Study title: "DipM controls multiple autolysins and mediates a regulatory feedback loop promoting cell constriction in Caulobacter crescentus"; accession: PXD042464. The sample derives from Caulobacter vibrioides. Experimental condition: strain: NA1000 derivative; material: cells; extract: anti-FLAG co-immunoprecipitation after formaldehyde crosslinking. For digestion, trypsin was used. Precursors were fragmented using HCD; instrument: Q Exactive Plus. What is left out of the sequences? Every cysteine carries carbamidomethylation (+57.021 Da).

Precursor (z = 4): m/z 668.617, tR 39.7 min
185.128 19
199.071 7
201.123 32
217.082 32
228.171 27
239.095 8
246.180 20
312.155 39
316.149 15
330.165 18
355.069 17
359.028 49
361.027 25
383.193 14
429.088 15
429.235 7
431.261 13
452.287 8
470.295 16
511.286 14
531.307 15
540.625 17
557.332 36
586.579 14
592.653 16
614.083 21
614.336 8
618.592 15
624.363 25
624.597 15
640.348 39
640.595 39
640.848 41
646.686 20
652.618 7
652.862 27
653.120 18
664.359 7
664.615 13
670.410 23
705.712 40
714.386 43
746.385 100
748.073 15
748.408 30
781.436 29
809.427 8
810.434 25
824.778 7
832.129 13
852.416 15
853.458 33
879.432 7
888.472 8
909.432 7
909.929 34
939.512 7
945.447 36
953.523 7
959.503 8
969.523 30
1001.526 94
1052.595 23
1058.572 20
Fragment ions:
| m/z | ion |
|---|---|
| 246.180 | y2 |
| 431.261 | y4 |
| 531.307 | y9^2+ |
| 746.385 | y13^2+ |
| 810.434 | y14^2+ |
| 540.625 | y14^3+ |
| 888.472 | y16^2+ |
| 592.653 | y16^3+ |
| 1001.526 | y18^2+ |
| 705.712 | y19^3+ |
| 781.436 | y21^3+ |
| 618.592 | y22^4+ |
| 853.458 | y23^3+ |
| 640.348 | y23^4+ |
| 201.123 | b2 |
| 330.165 | b3 |
| 429.235 | b4 |
| 557.332 | b5 |
| 670.410 | b6 |
| 953.523 | b9 |
| 1052.595 | b10 |
| 748.408 | b14^2+ |
| 809.427 | b22^3+ |
| 228.171 | y2-H2O |
| 714.386 | y13-CH4SO^2+ |
| 969.523 | y18-CH4SO^2+ |
| 312.155 | b3-H2O |
| 652.618 | prec-CH4SO^4+ |
| 664.359 | prec-NH3^4+ |
| 185.128 | internal IA |
| 199.071 | internal SE-H2O |
| 217.082 | internal SE |
| 316.149 | internal SEV |
| 383.193 | internal PEGV |
| 470.295 | internal EVKL |
| 511.286 | internal PEGVK |
| 640.595 | y23^4+ 13C |
| 640.848 | y23^4+ 13C2 |
| 664.615 | prec-NH3^4+ 13C |
Candidates:
1) ISEVKLPEGVKPAM[+15.9949]DRDFVIANVK (prob. 0.99)
Mods: oxidation on M14
Molecular formula: C119H199N31O36S
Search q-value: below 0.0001
Protein: Large ribosomal subunit protein bL25 (rplY, B8GZU9)
Location: 160-183
Taxon: Caulobacter vibrioides
Observed mass: 2670.439 Da